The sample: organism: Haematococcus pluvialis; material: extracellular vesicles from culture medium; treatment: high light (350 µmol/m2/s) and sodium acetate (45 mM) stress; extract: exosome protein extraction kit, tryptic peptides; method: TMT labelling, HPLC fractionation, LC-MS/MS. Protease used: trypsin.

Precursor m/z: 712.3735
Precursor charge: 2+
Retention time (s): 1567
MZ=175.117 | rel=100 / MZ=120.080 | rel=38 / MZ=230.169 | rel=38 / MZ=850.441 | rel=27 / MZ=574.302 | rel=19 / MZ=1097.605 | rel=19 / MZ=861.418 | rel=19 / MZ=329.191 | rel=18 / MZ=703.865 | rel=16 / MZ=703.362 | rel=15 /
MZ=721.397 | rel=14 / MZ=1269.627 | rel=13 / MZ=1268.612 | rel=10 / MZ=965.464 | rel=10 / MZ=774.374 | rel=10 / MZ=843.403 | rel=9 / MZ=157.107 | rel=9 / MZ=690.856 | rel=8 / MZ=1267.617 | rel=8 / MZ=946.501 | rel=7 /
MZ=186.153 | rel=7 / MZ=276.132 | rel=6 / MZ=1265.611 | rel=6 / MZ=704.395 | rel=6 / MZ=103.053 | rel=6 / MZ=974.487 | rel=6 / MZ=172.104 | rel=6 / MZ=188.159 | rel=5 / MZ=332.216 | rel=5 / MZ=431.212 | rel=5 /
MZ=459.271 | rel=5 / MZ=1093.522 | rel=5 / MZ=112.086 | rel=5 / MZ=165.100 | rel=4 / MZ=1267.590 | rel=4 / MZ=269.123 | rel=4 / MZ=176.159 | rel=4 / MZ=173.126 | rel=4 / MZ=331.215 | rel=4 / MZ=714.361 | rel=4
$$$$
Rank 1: [+229.1629]-TQDEASIFQR (0.99)
PTMs: a TMT 6/10/11-plex tag on the N-terminus
Elemental formula: C58[13C]4H99N16[15N]O21
Error: +1.3 ppm
Protein match: Uncharacterized protein (HaLaN_20305, A0A6A0A1E3)
Location: 87-96
Measured neutral mass: 1422.732 Da
Residues the ladder does not order: F8-Q9
Matched peaks:
m/z 112.086: immonium R-NH3
m/z 120.080: immonium F
m/z 157.107: y1-H2O
m/z 175.117: y1
m/z 230.169: cleaved tag
m/z 276.132: FQ internal
m/z 331.215: b1
m/z 459.271: b2
m/z 574.302: b3
m/z 703.362: parent-H2O^2+
m/z 703.865: parent-NH3^2+
m/z 721.397: y6
m/z 774.374: b5
m/z 843.403: b6-H2O
m/z 850.441: y7
m/z 861.418: b6
m/z 946.501: a7
m/z 965.464: y8
m/z 974.487: b7
m/z 1093.522: y9